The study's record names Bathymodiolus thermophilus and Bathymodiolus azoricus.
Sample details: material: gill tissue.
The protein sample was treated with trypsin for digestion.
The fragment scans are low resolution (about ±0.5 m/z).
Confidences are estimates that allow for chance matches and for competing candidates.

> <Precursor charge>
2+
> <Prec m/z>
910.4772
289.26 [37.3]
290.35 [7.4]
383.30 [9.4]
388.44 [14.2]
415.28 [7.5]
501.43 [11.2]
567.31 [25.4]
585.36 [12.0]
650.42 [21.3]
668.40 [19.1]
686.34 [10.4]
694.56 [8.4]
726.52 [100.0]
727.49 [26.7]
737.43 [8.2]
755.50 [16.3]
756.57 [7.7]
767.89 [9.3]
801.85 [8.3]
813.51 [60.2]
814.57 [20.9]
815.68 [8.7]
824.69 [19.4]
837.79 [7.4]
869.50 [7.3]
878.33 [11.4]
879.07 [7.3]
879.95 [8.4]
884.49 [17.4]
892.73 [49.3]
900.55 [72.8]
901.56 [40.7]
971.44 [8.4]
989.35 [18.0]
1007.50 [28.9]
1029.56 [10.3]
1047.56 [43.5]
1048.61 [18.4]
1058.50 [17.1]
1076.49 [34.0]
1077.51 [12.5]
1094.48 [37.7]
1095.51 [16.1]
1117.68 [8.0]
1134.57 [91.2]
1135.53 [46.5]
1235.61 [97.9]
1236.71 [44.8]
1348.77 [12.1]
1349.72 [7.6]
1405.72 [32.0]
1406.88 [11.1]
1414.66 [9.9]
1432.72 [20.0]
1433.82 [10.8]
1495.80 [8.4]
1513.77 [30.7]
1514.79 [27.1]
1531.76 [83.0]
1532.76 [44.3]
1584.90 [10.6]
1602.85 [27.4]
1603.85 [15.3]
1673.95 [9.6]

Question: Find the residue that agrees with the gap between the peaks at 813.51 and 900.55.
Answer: It works out to 87.04, which fits serine (S) (residue mass 87.03).

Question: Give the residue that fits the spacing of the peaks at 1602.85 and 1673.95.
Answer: Measured gap 71.10 versus residue mass 71.04: a match to alanine (A).

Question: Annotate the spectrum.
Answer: y3 +AAK (289.26) | y4 +V (388.44) | y5 +L (501.43) | y7 +PQ (726.52) | y8 +S (813.51) | y9 +S (900.55) | y10 +M(+15.99) (1047.56) | y11 +S (1134.57) | y12 +T (1235.61) | y13 +L (1348.77) | y14 +G (1405.72) | y15++ +E (767.89) | y16++ +I (824.69) | b4 (415.28) | b6 +GL (585.36) | b7 +T (686.34) | b10 +SM(+15.99)S (1007.50) | b11 +S (1094.48) | b14 +PQL (1432.72) | b15 +V (1531.76) | b16 +A (1602.85) | b17 +A (1673.95) | y10-H2O (1029.56) | y14-H2O++ (694.56) | b6-H2O (567.31) | b7-H2O (668.40) | b8-H2O (755.50) | b11-H2O (1076.49) | b14-H2O (1414.66) | b15-H2O (1513.77) | b16-H2O (1584.90) | y7 13C (727.49) | b8-H2O 13C (756.57) | y8 13C (814.57) | y10 13C (1048.61) | b11-H2O 13C (1077.51) | b11 13C (1095.51) | y11 13C (1135.53) | y12 13C (1236.71) | y13 13C (1349.72) | y14 13C (1406.88) | b14 13C (1433.82) | b15 13C (1532.76) | b16 13C (1603.85)

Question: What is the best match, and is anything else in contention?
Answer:
  ATIEGLTSM(+15.99)SSPQLVAAK | high, 99%

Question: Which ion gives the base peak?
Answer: What appears at m/z 726.52 is y7, namely the last 7 residues (PQLVAAK), charge 1+.